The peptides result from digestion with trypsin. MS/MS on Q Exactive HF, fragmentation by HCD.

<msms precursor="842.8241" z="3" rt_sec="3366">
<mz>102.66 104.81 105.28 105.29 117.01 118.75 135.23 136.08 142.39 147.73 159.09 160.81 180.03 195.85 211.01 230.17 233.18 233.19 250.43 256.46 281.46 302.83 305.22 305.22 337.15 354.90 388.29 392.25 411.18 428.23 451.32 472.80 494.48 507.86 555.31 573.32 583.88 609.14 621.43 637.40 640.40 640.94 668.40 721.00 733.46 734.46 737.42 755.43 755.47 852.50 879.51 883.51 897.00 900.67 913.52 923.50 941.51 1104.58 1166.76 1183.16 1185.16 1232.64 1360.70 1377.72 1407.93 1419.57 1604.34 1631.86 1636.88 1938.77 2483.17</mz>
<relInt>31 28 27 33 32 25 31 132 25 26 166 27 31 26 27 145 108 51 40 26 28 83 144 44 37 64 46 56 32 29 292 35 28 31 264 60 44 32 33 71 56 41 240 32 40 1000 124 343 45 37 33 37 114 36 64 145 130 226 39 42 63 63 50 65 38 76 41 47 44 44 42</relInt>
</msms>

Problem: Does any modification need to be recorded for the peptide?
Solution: Yes, it carries a TMTpro tag on the N-terminus, a TMTpro tag on K9 and a TMTpro tag on K12.

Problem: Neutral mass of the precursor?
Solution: 2525.450 Da, found by subtracting 1.00728 from the m/z and multiplying the difference by 3.

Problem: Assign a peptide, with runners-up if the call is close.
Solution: (+304.21)-SYLSWYQQK(+304.21)PWK(+304.21), confident

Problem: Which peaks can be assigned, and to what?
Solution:
y1	451.32
y2	637.40
y3	734.46
y4	1166.76
y4²⁺	583.88
b1	392.25
b2	555.31
b3	668.40
b4	755.43
b5	941.51
b6	1104.58
b7	1232.64
b8	1360.70
b9²⁺	897.00
b4-H2O	737.42
b5-H2O	923.50
a3	640.40
a5	913.52
internal-YQQK(+304.21)	852.50
imm Y	136.08
imm W	159.09
tag ion	305.22

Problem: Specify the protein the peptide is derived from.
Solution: Ig-like domain-containing protein (I6L9E1), residues 53 to 64; number of other genes with the same peptide: 1.

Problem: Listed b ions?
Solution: b1, b2, b3, b4, b5, b6, b7, b8 and b9.

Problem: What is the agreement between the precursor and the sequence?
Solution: Calc. m/z 842.8157, error +10.0 ppm.

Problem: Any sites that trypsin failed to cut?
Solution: No, none.